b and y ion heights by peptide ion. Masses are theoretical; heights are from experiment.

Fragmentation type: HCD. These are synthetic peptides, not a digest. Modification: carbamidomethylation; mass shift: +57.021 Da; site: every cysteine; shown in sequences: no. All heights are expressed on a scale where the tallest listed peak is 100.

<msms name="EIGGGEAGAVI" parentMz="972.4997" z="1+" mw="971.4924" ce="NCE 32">
<mass_to_charge>132.102 231.170 243.134 300.155 357.177 414.198 543.241 614.278 671.299 742.337 841.405</mass_to_charge>
<int>5 15 18 10 26 48 34 44 59 100 26</int>
<annotation>"y1" "y2" "b2" "b3" "b4" "b5" "b6" "b7" "b8" "b9" "b10"</annotation>
</msms>

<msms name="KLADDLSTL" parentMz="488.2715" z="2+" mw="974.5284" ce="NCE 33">
<mass_to_charge>132.102 233.150 242.186 313.223 320.182 428.250 543.277 656.361 743.393 844.441</mass_to_charge>
<int>100 81 7 8 3 15 72 49 35 25</int>
<annotation>"y1" "y2" "b2" "b3" "y3" "b4" "b5" "b6" "b7" "b8"</annotation>
</msms>

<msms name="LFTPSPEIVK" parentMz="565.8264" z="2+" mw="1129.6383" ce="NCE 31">
<mass_to_charge>147.113 246.181 261.160 293.184 336.700 359.265 362.207 385.226 435.750 488.308 585.361 672.393 769.445 870.493 1017.562</mass_to_charge>
<int>13 7 64 2 2 6 16 39 20 1 33 25 100 63 7</int>
<annotation>"y1" "y2" "b2" "y5(2+)" "y6(2+)" "y3" "b3" "y7(2+)" "y8(2+)" "y4" "y5" "y6" "y7" "y8" "y9"</annotation>
</msms>

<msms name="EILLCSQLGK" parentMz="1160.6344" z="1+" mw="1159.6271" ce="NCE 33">
<mass_to_charge>147.113 204.134 243.134 317.218 356.218 445.277 469.302 532.309 629.333 692.340 716.365 805.424 844.423 918.508 957.507 1014.529 1031.592</mass_to_charge>
<int>3 14 53 25 100 24 39 75 20 80 10 44 25 30 15 3 4</int>
<annotation>"y1" "y2" "b2" "y3" "b3" "y4" "b4" "y5" "b5" "y6" "b6" "y7" "b7" "y8" "b8" "b9" "y9"</annotation>
</msms>

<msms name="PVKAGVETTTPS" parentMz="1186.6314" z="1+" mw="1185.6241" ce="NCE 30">
<mass_to_charge>197.128 203.103 325.223 396.261 453.282 552.350 681.393 782.441 883.488 984.536 990.510</mass_to_charge>
<int>10 7 24 18 8 45 42 30 37 100 12</int>
<annotation>"b2" "y2" "b3" "b4" "b5" "b6" "b7" "b8" "b9" "b10" "y10"</annotation>
</msms>

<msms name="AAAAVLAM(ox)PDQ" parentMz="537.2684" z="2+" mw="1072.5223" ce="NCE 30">
<mass_to_charge>143.081 147.076 214.119 262.103 285.156 359.156 384.224 497.308 506.192 568.345 577.229 690.313 789.381</mass_to_charge>
<int>17 61 26 12 33 100 16 11 16 8 4 9 3</int>
<annotation>"b2" "y1" "b3" "y2" "b4" "y3" "b5" "b6" "y4" "b7" "y5" "y6" "y7"</annotation>
</msms>

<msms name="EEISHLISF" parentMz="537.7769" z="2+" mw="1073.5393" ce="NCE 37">
<mass_to_charge>166.086 253.118 259.092 372.177 596.267 616.345 703.377 709.352 822.436</mass_to_charge>
<int>100 61 11 1 18 1 2 16 2</int>
<annotation>"y1" "y2" "b2" "b3" "b5" "y5" "y6" "b6" "b7"</annotation>
</msms>

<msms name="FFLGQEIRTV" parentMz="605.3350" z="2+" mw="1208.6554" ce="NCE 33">
<mass_to_charge>219.134 295.144 375.235 408.228 488.319 617.362 745.420 802.442 915.526 1062.594</mass_to_charge>
<int>2 45 10 3 18 16 13 100 89 7</int>
<annotation>"y2" "b2" "y3" "b3" "y4" "y5" "y6" "y7" "y8" "y9"</annotation>
</msms>

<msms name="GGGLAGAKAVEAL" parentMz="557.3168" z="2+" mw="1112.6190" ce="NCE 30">
<mass_to_charge>115.050 132.102 172.072 203.139 285.156 332.182 342.195 356.193 391.730 413.214 431.250 456.251 484.251 491.769 500.295 502.287 612.346 630.382 683.383 701.419 758.441 782.452 829.478 911.495 942.562 982.532</mass_to_charge>
<int>3 100 20 94 42 8 2 37 4 4 2 22 15 8 4 2 9 14 30 10 79 41 84 77 2 37</int>
<annotation>"b2" "y1" "b3" "y2" "b4" "y3" "b9(2+)" "b5" "b10(2+)" "b6" "y4" "b11(2+)" "b7" "b12(2+)" "y11(2+)" "y5" "b8" "y6" "b9" "y7" "y8" "b10" "y9" "b11" "y10" "b12"</annotation>
</msms>

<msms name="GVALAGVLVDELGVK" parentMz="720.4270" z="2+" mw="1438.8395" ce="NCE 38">
<mass_to_charge>147.113 157.097 228.134 246.181 303.203 341.218 412.255 416.287 469.277 545.329 660.356 759.425 872.509 971.577 1028.599 1099.636 1212.720 1283.757</mass_to_charge>
<int>12 47 100 5 21 18 5 23 4 16 19 19 27 7 28 20 3 2</int>
<annotation>"y1" "b2" "b3" "y2" "y3" "b4" "b5" "y4" "b6" "y5" "y6" "y7" "y8" "y9" "y10" "y11" "y12" "y13"</annotation>
</msms>

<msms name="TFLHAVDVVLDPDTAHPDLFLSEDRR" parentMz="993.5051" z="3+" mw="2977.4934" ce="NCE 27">
<mass_to_charge>175.119 249.123 331.220 499.266 518.283 570.303 624.323 669.372 778.894 784.399 883.467 884.934 942.448 972.479 982.536 998.990 1035.558 1048.524 1095.620 1098.058 1155.572 1205.106 1210.647 1240.624 1309.154 1324.648</mass_to_charge>
<int>5 10 7 12 5 19 5 12 17 7 7 100 7 2 7 12 5 10 2 14 19 26 17 21 5 2</int>
<annotation>"y1" "b2" "y2" "b4" "y8(2+)" "b5" "y10(2+)" "b6" "y13(2+)" "b7" "b8" "y15(2+)" "y16(2+)" "b18(2+)" "b9" "y17(2+)" "y8" "y18(2+)" "b10" "y19(2+)" "y20(2+)" "y21(2+)" "b11" "y22(2+)" "y23(2+)" "b24(2+)"</annotation>
</msms>

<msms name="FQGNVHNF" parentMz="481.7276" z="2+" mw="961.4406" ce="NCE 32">
<mass_to_charge>166.086 276.134 280.129 333.156 342.167 399.188 408.193 417.188 516.257 546.267 630.299 683.326 687.321 797.369 815.379</mass_to_charge>
<int>22 46 18 5 3 26 61 95 13 3 6 4 100 12 8</int>
<annotation>"y1" "b2" "y2" "b3" "b6(2+)" "b7(2+)" "y7(2+)" "y3" "y4" "b5" "y5" "b6" "y6" "b7" "y7"</annotation>
</msms>

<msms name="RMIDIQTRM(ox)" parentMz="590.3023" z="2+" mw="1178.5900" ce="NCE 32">
<mass_to_charge>166.053 288.149 315.176 401.233 507.779 516.260 629.344 664.345 757.403 779.372 858.450 892.456 1023.496</mass_to_charge>
<int>15 4 2 6 29 100 15 31 24 5 11 3 5</int>
<annotation>"y1" "b2" "b5(2+)" "b3" "b8(2+)" "b4" "b5" "y5" "b6" "y6" "b7" "y7" "y8"</annotation>
</msms>